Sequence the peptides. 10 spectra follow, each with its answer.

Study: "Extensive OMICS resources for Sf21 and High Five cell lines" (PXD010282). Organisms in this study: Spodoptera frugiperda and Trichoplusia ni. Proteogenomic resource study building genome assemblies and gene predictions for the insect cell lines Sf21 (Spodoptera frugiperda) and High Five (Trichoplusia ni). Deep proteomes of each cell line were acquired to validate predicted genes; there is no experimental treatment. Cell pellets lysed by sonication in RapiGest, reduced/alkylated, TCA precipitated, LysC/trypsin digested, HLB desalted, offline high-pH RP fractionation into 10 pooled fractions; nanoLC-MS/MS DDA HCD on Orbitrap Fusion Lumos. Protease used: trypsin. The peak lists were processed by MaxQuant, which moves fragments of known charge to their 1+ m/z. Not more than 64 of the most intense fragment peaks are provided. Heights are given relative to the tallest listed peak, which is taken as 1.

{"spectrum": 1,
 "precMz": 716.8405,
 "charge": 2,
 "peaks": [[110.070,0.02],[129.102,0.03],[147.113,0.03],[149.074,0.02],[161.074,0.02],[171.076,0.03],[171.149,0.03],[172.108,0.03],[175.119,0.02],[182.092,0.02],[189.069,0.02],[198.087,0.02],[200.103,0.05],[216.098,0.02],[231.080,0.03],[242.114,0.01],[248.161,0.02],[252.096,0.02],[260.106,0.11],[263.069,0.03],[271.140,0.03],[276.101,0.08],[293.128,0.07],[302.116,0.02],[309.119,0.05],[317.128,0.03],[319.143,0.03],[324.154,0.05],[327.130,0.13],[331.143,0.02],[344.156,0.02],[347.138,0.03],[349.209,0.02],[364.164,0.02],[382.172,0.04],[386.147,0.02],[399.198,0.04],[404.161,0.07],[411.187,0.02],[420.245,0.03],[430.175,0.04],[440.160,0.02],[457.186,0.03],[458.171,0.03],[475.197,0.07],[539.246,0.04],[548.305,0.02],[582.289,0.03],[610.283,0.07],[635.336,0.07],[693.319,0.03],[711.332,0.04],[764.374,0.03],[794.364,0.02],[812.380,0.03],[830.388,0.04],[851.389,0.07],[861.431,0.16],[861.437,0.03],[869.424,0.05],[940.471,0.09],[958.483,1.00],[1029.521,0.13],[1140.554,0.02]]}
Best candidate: SGMQAPPESQATTK - high, 99%
Organism: Spodoptera frugiperda
Marked peaks: 147.113: y1 | 248.161: y2 | 349.209: y3 | 420.245: y4 | 548.305: y5 | 635.336: y6 | 764.374: y7 | 861.431: y8 | 958.483: y9 | 1029.521: y10 | 276.101: b3 | 404.161: b4 | 475.197: b5 | 129.102: y1-H2O | 940.471: y9-H2O | 1140.554: y11-NH3 | 386.147: b4-H2O | 457.186: b5-H2O | 458.171: b5-NH3 | 161.074: internal-GM-CO | 172.108: internal-QA-CO | 189.069: internal-GM | 198.087: internal-SQ-H2O | 200.103: internal-QA | 216.098: internal-SQ | 260.106: internal-MQ | 317.128: internal-GMQ | 324.154: internal-PPE | 331.143: internal-MQA | 411.187: internal-PPES | 539.246: internal-PPESQ | 610.283: internal-PPESQA

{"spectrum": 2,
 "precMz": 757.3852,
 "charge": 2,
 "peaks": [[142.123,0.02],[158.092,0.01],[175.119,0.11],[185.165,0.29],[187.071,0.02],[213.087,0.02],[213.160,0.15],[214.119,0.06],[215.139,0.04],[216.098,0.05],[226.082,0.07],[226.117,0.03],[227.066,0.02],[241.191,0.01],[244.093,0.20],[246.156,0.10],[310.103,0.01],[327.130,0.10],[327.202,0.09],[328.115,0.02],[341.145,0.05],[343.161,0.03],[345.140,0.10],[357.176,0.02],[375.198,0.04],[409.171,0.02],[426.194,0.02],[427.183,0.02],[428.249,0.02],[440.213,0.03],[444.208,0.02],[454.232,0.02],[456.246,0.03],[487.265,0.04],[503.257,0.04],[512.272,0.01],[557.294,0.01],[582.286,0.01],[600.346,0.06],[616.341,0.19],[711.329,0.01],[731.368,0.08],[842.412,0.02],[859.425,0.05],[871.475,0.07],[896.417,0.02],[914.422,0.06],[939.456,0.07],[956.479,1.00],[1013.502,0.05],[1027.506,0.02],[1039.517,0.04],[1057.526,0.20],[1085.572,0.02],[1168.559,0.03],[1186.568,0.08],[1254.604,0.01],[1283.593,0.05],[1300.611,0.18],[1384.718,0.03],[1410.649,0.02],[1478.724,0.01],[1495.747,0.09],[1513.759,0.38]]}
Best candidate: IVNETPQDLQEAR picked at isotope +1 - fairly high, 90%
Marked peaks: 175.119: y1 | 246.156: y2 | 375.198: y3 | 503.257: y4 | 616.341: y5 | 731.368: y6 | 859.425: y7 | 956.479: y8 | 1057.526: y9 | 1186.568: y10 | 1300.611: y11 | 213.160: b2 | 327.202: b3 | 456.246: b4 | 557.294: b5 | 158.092: y1-NH3 | 939.456: y8-NH3 | 1039.517: y9-H2O | 1168.559: y10-H2O | 1283.593: y11-NH3 | 185.165: a2 | 428.249: a4 | 214.119: internal-VN | 216.098: internal-NE-CO | 226.082: internal-NE-H2O | 226.117: internal-PQ | 244.093: internal-NE | 327.130: internal-NET-H2O | 341.145: internal-PQD | 343.161: internal-VNE | 345.140: internal-NET | 357.176: internal-QDL | 444.208: internal-VNET | 454.232: internal-PQDL | 582.286: internal-PQDLQ | 711.329: internal-PQDLQE

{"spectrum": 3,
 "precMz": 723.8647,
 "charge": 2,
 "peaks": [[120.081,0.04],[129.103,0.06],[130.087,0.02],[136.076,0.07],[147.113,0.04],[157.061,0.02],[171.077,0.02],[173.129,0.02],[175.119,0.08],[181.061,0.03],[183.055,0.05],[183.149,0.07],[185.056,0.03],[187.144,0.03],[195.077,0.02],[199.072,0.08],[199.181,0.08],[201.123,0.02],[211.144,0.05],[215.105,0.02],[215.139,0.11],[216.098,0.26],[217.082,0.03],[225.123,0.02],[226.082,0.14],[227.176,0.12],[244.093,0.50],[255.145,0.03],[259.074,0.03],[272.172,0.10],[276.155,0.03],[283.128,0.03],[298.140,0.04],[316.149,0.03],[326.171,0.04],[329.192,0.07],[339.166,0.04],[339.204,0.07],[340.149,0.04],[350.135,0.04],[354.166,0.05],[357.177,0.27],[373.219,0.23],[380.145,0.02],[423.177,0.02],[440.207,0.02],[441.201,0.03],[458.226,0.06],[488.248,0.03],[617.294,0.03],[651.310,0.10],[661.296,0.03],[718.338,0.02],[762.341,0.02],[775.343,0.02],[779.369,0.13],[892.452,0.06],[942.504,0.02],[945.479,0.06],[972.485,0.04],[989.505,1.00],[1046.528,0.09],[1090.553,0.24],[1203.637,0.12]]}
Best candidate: NELTPLQYDTPR - high, 99%
Marked peaks: 175.119: y1 | 272.172: y2 | 373.219: y3 | 488.248: y4 | 651.310: y5 | 779.369: y6 | 892.452: y7 | 989.505: y8 | 1090.553: y9 | 1203.637: y10 | 244.093: b2 | 357.177: b3 | 458.226: b4 | 255.145: y2-NH3 | 762.341: y6-NH3 | 972.485: y8-NH3 | 226.082: b2-H2O | 339.166: b3-H2O | 340.149: b3-NH3 | 441.201: b4-NH3 | 216.098: a2 | 183.149: internal-PL-CO | 187.144: internal-LT-CO | 199.072: internal-DT-H2O | 211.144: internal-PL | 215.139: internal-LT | 217.082: internal-DT | 339.204: internal-PLQ | 380.145: internal-YDT | 617.294: internal-PLQYD | 718.338: internal-PLQYDT | 136.076: imm Y

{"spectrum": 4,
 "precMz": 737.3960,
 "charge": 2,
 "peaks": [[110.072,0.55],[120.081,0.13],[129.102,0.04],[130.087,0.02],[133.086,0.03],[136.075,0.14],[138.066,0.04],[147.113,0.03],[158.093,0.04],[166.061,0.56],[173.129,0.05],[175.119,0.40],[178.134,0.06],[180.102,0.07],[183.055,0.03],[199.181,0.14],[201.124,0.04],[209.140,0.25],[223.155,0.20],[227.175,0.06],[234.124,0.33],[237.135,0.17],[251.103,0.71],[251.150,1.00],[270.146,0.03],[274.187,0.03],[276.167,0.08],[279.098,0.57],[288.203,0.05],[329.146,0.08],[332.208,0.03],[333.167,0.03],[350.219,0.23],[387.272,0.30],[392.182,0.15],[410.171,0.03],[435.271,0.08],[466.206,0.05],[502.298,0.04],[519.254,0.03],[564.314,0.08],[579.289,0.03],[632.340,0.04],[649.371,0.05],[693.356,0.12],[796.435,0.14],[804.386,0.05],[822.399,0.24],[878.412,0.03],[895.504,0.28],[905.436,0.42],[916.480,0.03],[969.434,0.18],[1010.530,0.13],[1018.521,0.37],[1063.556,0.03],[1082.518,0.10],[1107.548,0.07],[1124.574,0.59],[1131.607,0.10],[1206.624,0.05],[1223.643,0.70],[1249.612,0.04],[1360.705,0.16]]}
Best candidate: IHVNDVFFDLVR - high, 99%
Marked peaks: 175.119: y1 | 274.187: y2 | 387.272: y3 | 502.298: y4 | 649.371: y5 | 796.435: y6 | 895.504: y7 | 1010.530: y8 | 1124.574: y9 | 1223.643: y10 | 1360.705: y11 | 251.150: b2 | 350.219: b3 | 579.289: b5 | 158.093: y1-NH3 | 632.340: y5-NH3 | 1107.548: y9-NH3 | 1206.624: y10-NH3 | 332.208: b3-H2O | 223.155: a2 | 209.140: internal-HV-CO | 237.135: internal-HV | 329.146: internal-VND | 410.171: internal-FFD | 466.206: internal-HVND | 110.072: imm H | 120.081: imm F

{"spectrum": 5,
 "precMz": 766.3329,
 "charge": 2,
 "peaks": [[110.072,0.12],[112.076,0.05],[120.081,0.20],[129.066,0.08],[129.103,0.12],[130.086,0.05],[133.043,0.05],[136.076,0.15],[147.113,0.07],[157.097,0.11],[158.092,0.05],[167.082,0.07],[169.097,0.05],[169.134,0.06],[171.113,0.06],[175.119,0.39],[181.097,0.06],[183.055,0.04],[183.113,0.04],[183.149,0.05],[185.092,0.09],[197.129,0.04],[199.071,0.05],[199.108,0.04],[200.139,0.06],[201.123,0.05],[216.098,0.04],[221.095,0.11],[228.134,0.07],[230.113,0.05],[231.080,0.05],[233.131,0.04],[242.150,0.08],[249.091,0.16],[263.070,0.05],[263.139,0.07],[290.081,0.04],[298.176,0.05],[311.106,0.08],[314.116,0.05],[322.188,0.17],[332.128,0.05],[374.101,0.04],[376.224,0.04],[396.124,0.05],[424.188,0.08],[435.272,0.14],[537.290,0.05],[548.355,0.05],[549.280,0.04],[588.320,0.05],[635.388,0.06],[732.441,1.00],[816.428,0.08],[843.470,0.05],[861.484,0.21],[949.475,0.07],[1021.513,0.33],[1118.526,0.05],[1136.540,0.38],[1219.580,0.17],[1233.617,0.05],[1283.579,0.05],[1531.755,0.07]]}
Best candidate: M(ox)TM(ox)DC(cam)EPSLLFR - high, 99%
Marked peaks: 175.119: y1 | 322.188: y2 | 435.272: y3 | 548.355: y4 | 635.388: y5 | 732.441: y6 | 861.484: y7 | 1021.513: y8 | 1136.540: y9 | 1283.579: y10 | 249.091: b2 | 396.124: b3 | 158.092: y1-NH3 | 843.470: y7-H2O | 1118.526: y9-H2O | 1219.580: y10-CH4SO | 185.092: b2-CH4SO | 231.080: b2-H2O | 332.128: b3-CH4SO | 221.095: a2 | 183.113: internal-SL-H2O | 201.123: internal-SL | 263.070: internal-M(ox)D | 290.081: internal-C(cam)E | 298.176: internal-PSL | 120.081: imm F | 133.043: imm C(cam)

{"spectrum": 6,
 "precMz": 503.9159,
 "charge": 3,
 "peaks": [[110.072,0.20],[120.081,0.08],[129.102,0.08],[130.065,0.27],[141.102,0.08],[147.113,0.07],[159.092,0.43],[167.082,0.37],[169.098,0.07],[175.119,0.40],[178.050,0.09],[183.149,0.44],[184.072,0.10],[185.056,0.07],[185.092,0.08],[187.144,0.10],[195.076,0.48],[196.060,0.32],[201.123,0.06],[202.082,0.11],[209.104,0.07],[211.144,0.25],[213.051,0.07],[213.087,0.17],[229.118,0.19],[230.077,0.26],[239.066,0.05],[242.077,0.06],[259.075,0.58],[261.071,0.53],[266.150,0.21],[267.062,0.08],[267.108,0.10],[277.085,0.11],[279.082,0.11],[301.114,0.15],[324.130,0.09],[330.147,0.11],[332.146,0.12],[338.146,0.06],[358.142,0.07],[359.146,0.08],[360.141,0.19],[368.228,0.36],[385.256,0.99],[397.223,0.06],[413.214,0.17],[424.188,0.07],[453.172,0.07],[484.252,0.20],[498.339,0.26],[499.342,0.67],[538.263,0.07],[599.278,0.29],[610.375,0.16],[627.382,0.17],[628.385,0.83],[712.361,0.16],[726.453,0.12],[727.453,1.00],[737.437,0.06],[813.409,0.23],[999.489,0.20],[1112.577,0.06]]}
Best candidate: NDAPLWTIDAHEK - high, 99%
Organism: Spodoptera frugiperda
Marked peaks: 147.113: y1 | 413.214: y3 | 484.252: y4 | 599.278: y5 | 712.361: y6 | 813.409: y7 | 999.489: y8 | 1112.577: y9 | 230.077: b2 | 301.114: b3 | 129.102: y1-H2O | 213.051: b2-NH3 | 202.082: a2 | 110.072: imm H | 159.092: imm W

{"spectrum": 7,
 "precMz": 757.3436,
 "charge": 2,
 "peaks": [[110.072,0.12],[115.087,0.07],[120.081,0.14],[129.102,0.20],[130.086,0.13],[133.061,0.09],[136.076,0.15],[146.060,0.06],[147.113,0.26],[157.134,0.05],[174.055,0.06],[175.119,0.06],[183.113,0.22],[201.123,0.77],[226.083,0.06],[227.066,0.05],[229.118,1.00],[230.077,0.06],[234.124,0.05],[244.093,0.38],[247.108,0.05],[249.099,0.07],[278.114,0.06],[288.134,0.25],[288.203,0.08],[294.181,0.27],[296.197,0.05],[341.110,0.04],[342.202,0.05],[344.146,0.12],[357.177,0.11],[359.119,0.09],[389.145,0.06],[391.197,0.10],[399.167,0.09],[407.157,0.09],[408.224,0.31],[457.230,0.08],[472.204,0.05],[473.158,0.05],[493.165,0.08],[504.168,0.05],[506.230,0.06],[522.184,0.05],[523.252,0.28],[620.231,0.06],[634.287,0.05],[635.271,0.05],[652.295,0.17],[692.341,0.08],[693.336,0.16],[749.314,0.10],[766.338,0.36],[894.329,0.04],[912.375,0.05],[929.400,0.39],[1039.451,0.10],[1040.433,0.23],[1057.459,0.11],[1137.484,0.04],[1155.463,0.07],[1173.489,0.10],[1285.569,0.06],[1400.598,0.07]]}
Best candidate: IDIDQYNEDNFK - high, 99%
Marked peaks: 147.113: y1 | 294.181: y2 | 408.224: y3 | 523.252: y4 | 652.295: y5 | 766.338: y6 | 929.400: y7 | 1057.459: y8 | 1285.569: y10 | 1400.598: y11 | 229.118: b2 | 342.202: b3 | 457.230: b4 | 129.102: y1-H2O | 130.086: y1-NH3 | 391.197: y3-NH3 | 506.230: y4-NH3 | 634.287: y5-H2O | 635.271: y5-NH3 | 749.314: y6-NH3 | 912.375: y7-NH3 | 1039.451: y8-H2O | 1040.433: y8-NH3 | 1155.463: y9-NH3 | 201.123: a2 | 230.077: internal-DN | 244.093: internal-DQ | 278.114: internal-YN | 341.110: internal-NED-H2O | 344.146: internal-DID | 357.177: internal-IDQ | 359.119: internal-NED | 407.157: internal-DQY | 472.204: internal-DIDQ | 522.184: internal-YNED | 120.081: imm F | 136.076: imm Y

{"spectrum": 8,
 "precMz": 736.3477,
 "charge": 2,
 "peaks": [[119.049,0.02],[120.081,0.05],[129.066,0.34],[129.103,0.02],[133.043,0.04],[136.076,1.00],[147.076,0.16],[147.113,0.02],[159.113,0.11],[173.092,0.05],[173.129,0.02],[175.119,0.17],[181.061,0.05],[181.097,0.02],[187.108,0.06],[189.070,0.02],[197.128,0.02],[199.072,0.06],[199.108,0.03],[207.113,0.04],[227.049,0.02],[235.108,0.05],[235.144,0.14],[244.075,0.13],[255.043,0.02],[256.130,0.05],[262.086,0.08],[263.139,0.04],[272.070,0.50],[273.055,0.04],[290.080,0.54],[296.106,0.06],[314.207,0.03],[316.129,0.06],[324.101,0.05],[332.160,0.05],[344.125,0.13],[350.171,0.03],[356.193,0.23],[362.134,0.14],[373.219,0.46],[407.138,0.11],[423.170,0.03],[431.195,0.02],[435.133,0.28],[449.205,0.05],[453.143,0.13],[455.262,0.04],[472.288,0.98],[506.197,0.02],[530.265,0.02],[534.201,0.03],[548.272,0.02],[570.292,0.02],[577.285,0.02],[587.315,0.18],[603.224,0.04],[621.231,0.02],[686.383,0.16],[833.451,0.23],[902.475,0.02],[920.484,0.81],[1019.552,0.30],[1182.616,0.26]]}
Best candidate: EC(cam)YVSFVDVPTR - high, 99%
Marked peaks: 175.119: y1 | 373.219: y3 | 472.288: y4 | 587.315: y5 | 686.383: y6 | 833.451: y7 | 920.484: y8 | 1019.552: y9 | 1182.616: y10 | 290.080: b2 | 453.143: b3 | 356.193: y3-NH3 | 455.262: y4-NH3 | 570.292: y5-NH3 | 902.475: y8-H2O | 272.070: b2-H2O | 435.133: b3-H2O | 534.201: b4-H2O | 621.231: b5-H2O | 262.086: a2 | 159.113: internal-VS-CO | 181.097: internal-PT-H2O | 187.108: internal-VS | 197.128: internal-VP | 199.108: internal-PT | 207.113: internal-SF-CO | 235.108: internal-SF | 235.144: internal-YV-CO | 263.139: internal-YV | 296.106: internal-C(cam)Y-CO | 324.101: internal-C(cam)Y | 332.160: internal-YVS-H2O | 350.171: internal-YVS | 423.170: internal-C(cam)YV | 449.205: internal-SFVD | 120.081: imm F | 133.043: imm C(cam) | 136.076: imm Y

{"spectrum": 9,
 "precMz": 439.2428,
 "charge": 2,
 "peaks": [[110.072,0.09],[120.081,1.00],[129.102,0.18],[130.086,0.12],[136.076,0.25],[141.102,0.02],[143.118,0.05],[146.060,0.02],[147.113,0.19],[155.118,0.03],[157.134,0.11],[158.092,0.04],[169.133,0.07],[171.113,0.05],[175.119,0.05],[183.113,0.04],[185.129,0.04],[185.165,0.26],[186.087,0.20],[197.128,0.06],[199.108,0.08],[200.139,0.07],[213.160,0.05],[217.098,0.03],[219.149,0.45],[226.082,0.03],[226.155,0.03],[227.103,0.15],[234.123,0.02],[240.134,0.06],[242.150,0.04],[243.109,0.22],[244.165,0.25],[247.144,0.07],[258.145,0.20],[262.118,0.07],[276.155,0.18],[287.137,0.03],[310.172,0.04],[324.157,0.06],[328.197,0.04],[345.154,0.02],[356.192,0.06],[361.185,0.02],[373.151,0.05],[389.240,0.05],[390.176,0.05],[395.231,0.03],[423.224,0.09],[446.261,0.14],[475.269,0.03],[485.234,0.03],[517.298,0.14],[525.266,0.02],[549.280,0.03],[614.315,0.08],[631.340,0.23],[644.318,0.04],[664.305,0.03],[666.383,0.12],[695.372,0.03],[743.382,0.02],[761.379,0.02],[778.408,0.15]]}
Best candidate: VFNAGIEK - high, 99%
Marked peaks: 147.113: y1 | 276.155: y2 | 389.240: y3 | 446.261: y4 | 517.298: y5 | 631.340: y6 | 778.408: y7 | 247.144: b2 | 361.185: b3 | 129.102: y1-H2O | 130.086: y1-NH3 | 258.145: y2-H2O | 614.315: y6-NH3 | 761.379: y7-NH3 | 219.149: a2 | 143.118: internal-GI-CO | 158.092: internal-NA-CO | 171.113: internal-GI | 186.087: internal-NA | 234.123: internal-FN-CO | 242.150: internal-AGI | 243.109: internal-NAG | 262.118: internal-FN | 356.192: internal-NAGI | 390.176: internal-FNAG | 120.081: imm F

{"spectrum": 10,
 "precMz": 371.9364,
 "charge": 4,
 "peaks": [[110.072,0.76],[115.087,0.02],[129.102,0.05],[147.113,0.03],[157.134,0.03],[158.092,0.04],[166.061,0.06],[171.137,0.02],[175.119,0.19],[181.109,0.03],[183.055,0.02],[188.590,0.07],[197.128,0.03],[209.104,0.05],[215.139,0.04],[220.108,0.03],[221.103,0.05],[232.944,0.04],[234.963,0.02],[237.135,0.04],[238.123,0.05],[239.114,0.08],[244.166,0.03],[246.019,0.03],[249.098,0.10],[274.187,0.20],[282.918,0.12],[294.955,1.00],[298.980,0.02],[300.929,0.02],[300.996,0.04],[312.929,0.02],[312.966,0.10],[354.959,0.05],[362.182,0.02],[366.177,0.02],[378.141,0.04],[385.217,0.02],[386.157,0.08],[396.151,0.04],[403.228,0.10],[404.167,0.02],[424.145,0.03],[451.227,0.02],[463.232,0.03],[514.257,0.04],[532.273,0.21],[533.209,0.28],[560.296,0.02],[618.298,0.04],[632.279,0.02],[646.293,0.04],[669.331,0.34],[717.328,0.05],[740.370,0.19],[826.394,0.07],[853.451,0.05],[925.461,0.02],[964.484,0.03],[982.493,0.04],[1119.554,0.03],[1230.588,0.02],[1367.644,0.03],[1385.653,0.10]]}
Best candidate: VHEHEIAHEEVR - high, 99%
Marked peaks: 175.119: y1 | 274.187: y2 | 403.228: y3 | 532.273: y4 | 669.331: y5 | 740.370: y6 | 853.451: y7 | 982.493: y8 | 1119.554: y9 | 1385.653: y11 | 237.135: b2 | 366.177: b3 | 632.279: b5 | 158.092: y1-NH3 | 385.217: y3-H2O | 514.257: y4-H2O | 964.484: y8-H2O | 1230.588: y10-H2O | 1367.644: y11-H2O | 181.109: internal-AH-CO | 209.104: internal-AH | 378.141: internal-EHE-H2O | 386.157: internal-HEH-H2O | 396.151: internal-EHE | 404.167: internal-HEH | 451.227: internal-HEIA | 533.209: internal-HEHE | 110.072: imm H